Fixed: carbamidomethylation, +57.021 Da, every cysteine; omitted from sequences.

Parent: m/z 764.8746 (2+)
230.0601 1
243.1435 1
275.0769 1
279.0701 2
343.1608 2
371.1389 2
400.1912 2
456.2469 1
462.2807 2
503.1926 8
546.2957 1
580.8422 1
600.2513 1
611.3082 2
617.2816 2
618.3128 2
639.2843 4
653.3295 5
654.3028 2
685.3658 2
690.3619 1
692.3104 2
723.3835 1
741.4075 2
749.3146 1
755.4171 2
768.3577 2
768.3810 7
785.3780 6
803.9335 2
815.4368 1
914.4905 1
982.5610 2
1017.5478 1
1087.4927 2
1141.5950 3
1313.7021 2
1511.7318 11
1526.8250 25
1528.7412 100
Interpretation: CNLDLKPYTYNK
Match probability: 90%
Formula: C68H105N17O21S | Calculated mass: 1527.7392 Da | Precursor error: -3.0 ppm | Bond coverage: 4 of 11 | Source protein: Lycopene beta and epsilon cyclase (Fjoh_0926, A5FLG7) | Position in protein: 83-94 | Protein's organism: Flavobacterium johnsoniae | Order taken from the database: C1-N2, L5-K6, P7-K12
Fragment annotation: y2-H2O 243.1435 | b2 275.0769 | b3-NH3 371.1389 | b4 503.1926 | y6-NH3 768.3577 | y6 785.3780 | y9 1141.5950 | precursor 1528.7412

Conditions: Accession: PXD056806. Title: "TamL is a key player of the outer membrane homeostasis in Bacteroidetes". Origin (species): Flavobacterium johnsoniae. The sample: medium: CYE medium. Protease for the digest: trypsin. The peptides were measured on timsTOF Pro.